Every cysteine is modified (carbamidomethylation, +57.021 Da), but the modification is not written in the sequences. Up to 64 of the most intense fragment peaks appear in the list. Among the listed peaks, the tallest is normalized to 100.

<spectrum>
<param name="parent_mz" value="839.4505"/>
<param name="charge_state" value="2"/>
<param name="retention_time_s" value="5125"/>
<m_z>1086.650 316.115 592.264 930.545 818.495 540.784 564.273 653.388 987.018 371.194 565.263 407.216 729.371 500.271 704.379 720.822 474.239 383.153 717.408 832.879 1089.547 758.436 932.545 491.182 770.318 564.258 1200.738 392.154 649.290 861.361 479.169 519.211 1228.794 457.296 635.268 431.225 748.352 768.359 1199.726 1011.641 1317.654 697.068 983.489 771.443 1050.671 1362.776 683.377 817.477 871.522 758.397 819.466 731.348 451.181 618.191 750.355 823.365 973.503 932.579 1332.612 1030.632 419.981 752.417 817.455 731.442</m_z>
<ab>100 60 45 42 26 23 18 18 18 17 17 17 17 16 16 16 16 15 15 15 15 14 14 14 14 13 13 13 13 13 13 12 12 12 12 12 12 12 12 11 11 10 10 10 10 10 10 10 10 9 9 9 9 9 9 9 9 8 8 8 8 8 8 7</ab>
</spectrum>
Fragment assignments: 704.38 y(6); 817.48 y(7); 930.55 y(8); 1086.65 y(10); 1199.73 y(11); 1362.78 y(12); 717.41 y(13)^2; 316.12 b(3); 479.17 b(4); 592.26 b(5); 649.29 b(6); 748.35 b(7); 1089.55 b(10); 1317.65 b(12); 457.30 y(4)-NH3; 451.18 a(4); 1200.74 y(11) isotope
Best candidate: DEAYIGVLIDDLITK
Reliability: 99%
Chemical formula: C76H124N16O26
Precursor error: -0.5 ppm
Matched intensity: 41%
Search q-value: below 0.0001
From protein: tRNA uridine 5-carboxymethylaminomethyl modification enzyme MnmG (mnmG, A5FL86)
Protein positions: 405-419
Protein's organism: Flavobacterium johnsoniae
Measured neutral mass: 1676.886 Da

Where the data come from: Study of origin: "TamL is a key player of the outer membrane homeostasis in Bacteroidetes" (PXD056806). Sample from Flavobacterium johnsoniae. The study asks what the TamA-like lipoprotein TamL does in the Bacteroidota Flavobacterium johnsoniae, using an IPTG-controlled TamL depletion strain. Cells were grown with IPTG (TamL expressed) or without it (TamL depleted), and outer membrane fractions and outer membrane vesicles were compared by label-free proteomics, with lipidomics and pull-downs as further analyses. Recorded for this sample: medium: CYE medium. The digest was prepared with trypsin. Acquired on timsTOF Pro.